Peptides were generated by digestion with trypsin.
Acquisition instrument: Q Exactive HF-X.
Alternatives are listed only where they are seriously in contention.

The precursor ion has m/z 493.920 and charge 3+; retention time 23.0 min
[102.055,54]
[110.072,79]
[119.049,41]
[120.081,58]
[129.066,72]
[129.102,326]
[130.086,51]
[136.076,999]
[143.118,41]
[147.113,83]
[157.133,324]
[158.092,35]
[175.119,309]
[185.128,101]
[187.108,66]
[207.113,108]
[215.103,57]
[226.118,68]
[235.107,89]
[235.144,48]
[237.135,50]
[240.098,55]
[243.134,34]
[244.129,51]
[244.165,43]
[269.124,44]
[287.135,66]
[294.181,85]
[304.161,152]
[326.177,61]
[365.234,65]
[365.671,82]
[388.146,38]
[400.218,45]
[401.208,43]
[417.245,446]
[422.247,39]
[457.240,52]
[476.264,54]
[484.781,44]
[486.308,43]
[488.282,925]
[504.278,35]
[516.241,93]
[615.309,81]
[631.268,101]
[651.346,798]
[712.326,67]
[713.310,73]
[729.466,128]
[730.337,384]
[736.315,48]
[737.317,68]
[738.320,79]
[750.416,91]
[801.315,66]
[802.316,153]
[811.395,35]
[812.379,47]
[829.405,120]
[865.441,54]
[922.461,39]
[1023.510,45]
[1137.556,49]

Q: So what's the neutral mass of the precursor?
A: 1478.738 Da, which is the difference m/z − 1.00728 multiplied by 3.

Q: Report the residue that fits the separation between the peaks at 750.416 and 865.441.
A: The gap is 115.025, which matches aspartate (D), residue mass 115.027.

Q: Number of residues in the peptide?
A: Residues: 13.

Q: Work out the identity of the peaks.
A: y(1) at 175.119, y(2) at 304.161, y(3) at 417.245, y(4) at 488.282, y(5) at 651.346, y(5)++ at 326.177, y(6) at 750.416, y(7) at 865.441, y(8) at 922.461, y(9) at 1023.510, y(10) at 1137.556, b(2) at 215.103, b(4) at 457.240, b(6) at 615.309, b(7) at 730.337, b(7)++ at 365.671, b(8) at 829.405, y(1)-NH3 at 158.092, y(2)-NH3 at 287.135, y(3)-NH3 at 400.218, b(7)-H2O at 712.326, b(7)-NH3 at 713.310, b(8)-H2O at 811.395, b(8)-NH3 at 812.379, a(2) at 187.108, AL-CO internal at 157.133, AL internal at 185.128, YA-CO internal at 207.113, YA internal at 235.107, LE internal at 243.134, DK internal at 244.129, NTGD internal at 388.146, Imm-E at 102.055, Imm-Y at 136.076

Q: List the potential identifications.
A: VDKNTGDVYALER, 99%